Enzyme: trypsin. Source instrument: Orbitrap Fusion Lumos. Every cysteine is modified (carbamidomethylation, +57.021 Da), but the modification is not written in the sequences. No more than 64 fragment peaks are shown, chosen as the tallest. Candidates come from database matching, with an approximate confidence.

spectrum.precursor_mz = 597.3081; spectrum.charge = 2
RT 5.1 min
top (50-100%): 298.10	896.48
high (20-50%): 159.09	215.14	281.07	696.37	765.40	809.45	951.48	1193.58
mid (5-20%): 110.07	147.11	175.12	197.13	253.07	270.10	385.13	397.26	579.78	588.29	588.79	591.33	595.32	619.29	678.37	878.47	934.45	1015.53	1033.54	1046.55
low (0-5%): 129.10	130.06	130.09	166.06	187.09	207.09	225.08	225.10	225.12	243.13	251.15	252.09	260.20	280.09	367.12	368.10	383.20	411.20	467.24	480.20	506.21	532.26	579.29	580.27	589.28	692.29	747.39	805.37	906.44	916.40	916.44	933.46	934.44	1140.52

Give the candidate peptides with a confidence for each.
- ELWSSGHHLK, secure, 99%

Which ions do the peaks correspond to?
110.07: imm. H
129.10: y(1)-H2O
130.09: y(1)-NH3
147.11: y(1)
159.09: imm. W
215.14: a(2)
225.12: b(2)-H2O
243.13: b(2)
260.20: y(2)
383.20: y(7)++
397.26: y(3)
411.20: b(3)-H2O
467.24: y(8)-H2O++
591.33: y(5)
678.37: y(6)
747.39: y(7)-H2O
765.40: y(7)
916.40: b(8)-H2O
933.46: y(8)-H2O
934.45: y(8)-NH3
951.48: y(8)
1046.55: y(9)-H2O

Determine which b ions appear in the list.
b2.

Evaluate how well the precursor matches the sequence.
The calculated value is m/z 597.3067, and the resulting error is +2.3 ppm.

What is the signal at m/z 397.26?
The peak at m/z 397.26 belongs to y(3), i.e. the last 3 residues (HLK), charge 1+.